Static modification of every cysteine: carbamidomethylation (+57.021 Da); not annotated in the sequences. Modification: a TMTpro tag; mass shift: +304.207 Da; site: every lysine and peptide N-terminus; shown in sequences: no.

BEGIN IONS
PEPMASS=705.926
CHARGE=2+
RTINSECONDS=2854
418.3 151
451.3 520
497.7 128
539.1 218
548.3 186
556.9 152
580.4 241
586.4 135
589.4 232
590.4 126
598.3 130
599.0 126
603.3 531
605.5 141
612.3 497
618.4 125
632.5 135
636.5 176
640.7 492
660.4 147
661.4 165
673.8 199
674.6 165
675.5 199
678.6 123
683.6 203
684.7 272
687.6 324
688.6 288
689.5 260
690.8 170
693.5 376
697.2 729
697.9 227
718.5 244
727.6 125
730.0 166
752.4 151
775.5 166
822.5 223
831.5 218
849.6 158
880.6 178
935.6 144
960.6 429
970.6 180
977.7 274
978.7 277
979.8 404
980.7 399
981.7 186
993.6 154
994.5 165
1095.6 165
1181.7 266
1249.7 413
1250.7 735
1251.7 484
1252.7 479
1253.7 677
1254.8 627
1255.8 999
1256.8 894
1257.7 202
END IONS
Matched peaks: 451.3 (y1), 580.4 (y2), 693.5 (y3), 822.5 (y4), 993.6 (y6), 418.3 (b1), 589.4 (b3), 718.5 (b4), 831.5 (b5), 960.6 (b6), 675.5 (y3-H2O), 697.2 (precursor-H2O²⁺)
Proposed peptide: IGNELEK (confidence 0.60); else something else (confidence 0.40)
Measured neutral mass: 1409.837 Da

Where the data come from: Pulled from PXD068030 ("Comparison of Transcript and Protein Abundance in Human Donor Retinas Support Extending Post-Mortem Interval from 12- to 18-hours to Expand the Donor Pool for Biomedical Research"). Taxon: Homo sapiens. Sample conditions: material: retina (macular punch inferior to fovea); mixed in multiplex: post-mortem interval 12 h and 18 h, 7 donors; fraction: high pH fraction 26% acetonitrile. The enzyme used for digestion was trypsin. Which instrument and fragmentation? Orbitrap Eclipse and CID. The fragment scans are low resolution (about ±0.5 m/z).